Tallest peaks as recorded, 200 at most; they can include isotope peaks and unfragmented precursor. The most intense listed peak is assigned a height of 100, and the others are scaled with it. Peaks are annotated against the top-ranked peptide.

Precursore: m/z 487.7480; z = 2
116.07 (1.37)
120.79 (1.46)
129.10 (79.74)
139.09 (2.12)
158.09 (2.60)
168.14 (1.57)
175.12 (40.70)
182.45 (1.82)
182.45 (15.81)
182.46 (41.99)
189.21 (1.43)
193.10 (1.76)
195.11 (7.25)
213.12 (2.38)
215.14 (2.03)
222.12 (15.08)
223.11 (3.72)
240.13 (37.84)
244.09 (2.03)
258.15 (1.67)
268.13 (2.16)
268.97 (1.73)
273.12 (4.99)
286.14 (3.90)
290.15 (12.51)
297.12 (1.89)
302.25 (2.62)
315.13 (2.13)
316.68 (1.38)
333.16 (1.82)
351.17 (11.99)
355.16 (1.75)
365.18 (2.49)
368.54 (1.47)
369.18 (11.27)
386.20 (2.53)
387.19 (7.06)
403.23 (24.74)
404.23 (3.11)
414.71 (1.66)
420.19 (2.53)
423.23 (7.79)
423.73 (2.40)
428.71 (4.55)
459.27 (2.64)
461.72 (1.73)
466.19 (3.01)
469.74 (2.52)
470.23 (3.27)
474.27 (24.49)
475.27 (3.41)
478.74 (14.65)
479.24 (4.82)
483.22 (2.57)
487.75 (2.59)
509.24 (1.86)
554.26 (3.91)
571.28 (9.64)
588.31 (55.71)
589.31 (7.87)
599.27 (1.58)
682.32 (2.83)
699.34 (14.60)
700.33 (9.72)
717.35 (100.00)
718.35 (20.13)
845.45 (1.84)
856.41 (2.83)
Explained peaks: 158.09 = y1-NH3 | 175.12 = y1 | 240.13 = b2-H2O | 244.09 = int. EN | 258.15 = b2 | 273.12 = y2-NH3 | 290.15 = y2 | 297.12 = int. ENA-H2O | 315.13 = int. ENA | 369.18 = b3-H2O | 386.20 = y3-NH3 | 387.19 = b3 | 403.23 = y3 | 404.23 = y3+i | 414.71 = y7-NH3^2 | 423.23 = y7^2 | 423.73 = y7^2+i | 474.27 = y4 | 475.27 = y4+i | 478.74 = precursor-H2O^2 | 479.24 = precursor-H2O^2+i | 483.22 = b4-H2O | 487.75 = precursor^2 | 554.26 = b5-H2O | 571.28 = y5-NH3 | 588.31 = y5 | 589.31 = y5+i | 699.34 = y6-H2O | 700.33 = y6-NH3 | 717.35 = y6 | 718.35 = y6+i | 845.45 = y7
Peptide candidates:
1) EKENALDR (0.99)
Formula: C39H67N13O16
Monoisotopic mass: 973.4829 Da
Precursor mass error: -1.5 ppm
Share of listed intensity explained: 65%
Cleavages seen: 7 of 7
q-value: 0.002
Peptide ends: one end was not made by the enzyme

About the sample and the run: The enzyme used for digestion was trypsin. Run on Orbitrap Exploris 240.